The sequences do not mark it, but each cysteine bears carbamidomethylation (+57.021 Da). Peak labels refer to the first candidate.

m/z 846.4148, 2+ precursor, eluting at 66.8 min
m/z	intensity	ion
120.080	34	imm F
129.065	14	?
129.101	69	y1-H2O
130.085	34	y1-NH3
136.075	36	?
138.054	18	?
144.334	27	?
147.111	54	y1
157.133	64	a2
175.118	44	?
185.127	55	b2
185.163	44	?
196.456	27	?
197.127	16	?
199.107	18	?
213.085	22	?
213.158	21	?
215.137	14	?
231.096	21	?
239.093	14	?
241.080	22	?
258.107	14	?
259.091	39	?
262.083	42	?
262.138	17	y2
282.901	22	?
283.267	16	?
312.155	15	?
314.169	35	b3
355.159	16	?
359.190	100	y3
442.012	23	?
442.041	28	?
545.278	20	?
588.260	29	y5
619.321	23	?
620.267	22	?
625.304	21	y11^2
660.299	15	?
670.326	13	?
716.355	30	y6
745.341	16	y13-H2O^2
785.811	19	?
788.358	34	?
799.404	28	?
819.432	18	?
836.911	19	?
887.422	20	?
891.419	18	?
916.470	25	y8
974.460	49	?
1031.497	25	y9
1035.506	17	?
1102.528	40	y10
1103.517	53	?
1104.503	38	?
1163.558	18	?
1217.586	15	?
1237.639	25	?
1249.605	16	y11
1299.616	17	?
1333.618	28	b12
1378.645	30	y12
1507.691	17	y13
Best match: ALEEFADSIKNDPDK
Confidence: 0.90
PTMs: none; Molecular formula: C73H114N18O28; Calculated mass: 1690.8050 Da; Cleavages seen: 11 of 14; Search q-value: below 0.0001; Residues whose order the peaks leave open: A1-L2, S8-I9, N11-D12
Probable co-eluting peptide: LVNM[Oxidation]LESVQDNQQR, 2+, precursor 845.41. Ions: y1 = 175.12 | b2 = 213.16 | y4 = 545.28 | y5 = 660.30 | y6 = 788.36 | y8 = 974.46

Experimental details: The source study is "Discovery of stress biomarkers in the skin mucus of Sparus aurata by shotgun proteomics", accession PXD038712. organism=Sparus aurata. The proteins were cleaved with trypsin. Recorded on Q Exactive.